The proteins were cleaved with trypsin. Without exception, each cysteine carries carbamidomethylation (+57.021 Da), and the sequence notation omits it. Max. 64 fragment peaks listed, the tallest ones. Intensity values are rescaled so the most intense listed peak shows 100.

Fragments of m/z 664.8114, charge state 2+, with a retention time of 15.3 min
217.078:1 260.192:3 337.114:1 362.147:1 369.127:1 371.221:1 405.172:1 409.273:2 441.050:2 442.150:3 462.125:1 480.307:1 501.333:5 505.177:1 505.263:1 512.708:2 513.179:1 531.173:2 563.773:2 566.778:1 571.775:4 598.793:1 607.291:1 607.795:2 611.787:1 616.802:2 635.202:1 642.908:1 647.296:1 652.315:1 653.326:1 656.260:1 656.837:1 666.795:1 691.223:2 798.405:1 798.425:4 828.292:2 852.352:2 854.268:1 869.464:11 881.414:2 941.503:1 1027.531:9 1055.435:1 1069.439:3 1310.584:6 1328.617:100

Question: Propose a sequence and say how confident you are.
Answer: DADSAACHLQIK
Estimated confidence: secure

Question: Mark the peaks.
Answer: 260.192: y2, 371.221: y3-17, 442.150: b5-18, 501.333: y4, 505.263: y9-18^2, 571.775: y10^2, 598.793: y11-17^2, 607.291: y11^2, 691.223: b7, 798.425: y6, 828.292: b8, 869.464: y7, 1027.531: y9, 1069.439: b10, 1328.617: precursor

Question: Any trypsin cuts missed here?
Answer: No site was missed.

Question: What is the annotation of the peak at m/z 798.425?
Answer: m/z 798.425, ion y6, the last 6 residues (CHLQIK), charge 1+.